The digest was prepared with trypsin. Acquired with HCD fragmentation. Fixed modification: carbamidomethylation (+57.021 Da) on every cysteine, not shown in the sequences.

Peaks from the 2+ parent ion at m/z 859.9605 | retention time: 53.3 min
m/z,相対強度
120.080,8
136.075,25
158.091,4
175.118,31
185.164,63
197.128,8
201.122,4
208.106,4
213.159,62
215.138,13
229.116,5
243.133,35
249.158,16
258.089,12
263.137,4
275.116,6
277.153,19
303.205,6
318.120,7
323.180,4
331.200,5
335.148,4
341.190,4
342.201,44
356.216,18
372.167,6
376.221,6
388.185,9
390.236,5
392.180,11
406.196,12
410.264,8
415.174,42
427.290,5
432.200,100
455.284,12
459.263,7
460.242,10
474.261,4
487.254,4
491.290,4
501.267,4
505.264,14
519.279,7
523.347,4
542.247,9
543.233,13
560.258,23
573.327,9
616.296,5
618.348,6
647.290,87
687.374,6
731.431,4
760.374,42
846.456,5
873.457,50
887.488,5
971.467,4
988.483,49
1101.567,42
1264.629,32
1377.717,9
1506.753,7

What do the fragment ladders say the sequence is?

Neutral precursor mass: 1717.906 Da, from m/z 859.9605 at charge 2+.

From the C-terminus, the y series, with water plus one proton (19.018) as its origin:
y1 175.118: +156.100 = R
y2 335.148: +160.030 = C(+57.02)
y3 432.200: +97.052 = P
y4 560.258: +128.058 = Q
y5 647.290: +87.032 = S
y6 760.374: +113.084 = L/I
y7 873.457: +113.083 = L/I
y8 988.483: +115.026 = D
y9 1101.567: +113.084 = L/I
y10 1264.629: +163.062 = Y
y11 1377.717: +113.088 = L/I
y12 1506.753: +129.036 = E
Interval from the last y ion to the full peptide (MH+): 212.16 = a gap that could be L/I + V

b series, N-terminal end first, starting from the mass of a proton (1.007):
b2 213.159: +212.152 = a gap that could be L/I + V
b3 342.201: +129.042 = E
b4 455.284: +113.083 = L/I
b5 618.348: +163.064 = Y
b6 731.431: +113.083 = L/I
b7 846.456: +115.025 = D

That gives <212.152>ELYLDLLSQPCR; these steps do not settle the rest. Leu and Ile weigh the same, so both are written L.

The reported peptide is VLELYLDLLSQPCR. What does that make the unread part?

The gap of 212.152 is VL, calculated 212.152.
The peptide's calculated mass is 1717.907 Da.

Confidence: 0.99
Explained peaks:
432.200,y(3)+
647.290,y(5)+
185.164,a(2)+
213.159,b(2)+
873.457,y(7)+
988.483,y(8)+
342.201,b(3)+
1101.567,y(9)+
415.174,y(3)-NH3+
760.374,y(6)+
243.133,internal LE
1264.629,y(10)+
175.118,y(1)+
136.075,immonium Y
560.258,y(4)+
277.153,internal LY
356.216,internal LEL
249.158,internal LY-CO
505.264,internal LYLD
215.138,internal LE-CO
543.233,y(4)-NH3+
258.089,internal PC
455.284,b(4)+
406.196,internal ELY
392.180,internal YLD
542.247,y(4)-H2O+
388.185,internal ELY-H2O
1377.717,y(11)+
519.279,internal LELY
318.120,y(2)-NH3+
1506.753,y(12)+
618.348,b(5)+
229.116,internal LD
390.236,internal LYL
846.456,b(7)+
427.290,a(4)+
335.148,y(2)+
731.431,b(6)+
158.091,y(1)-NH3+
201.122,internal LS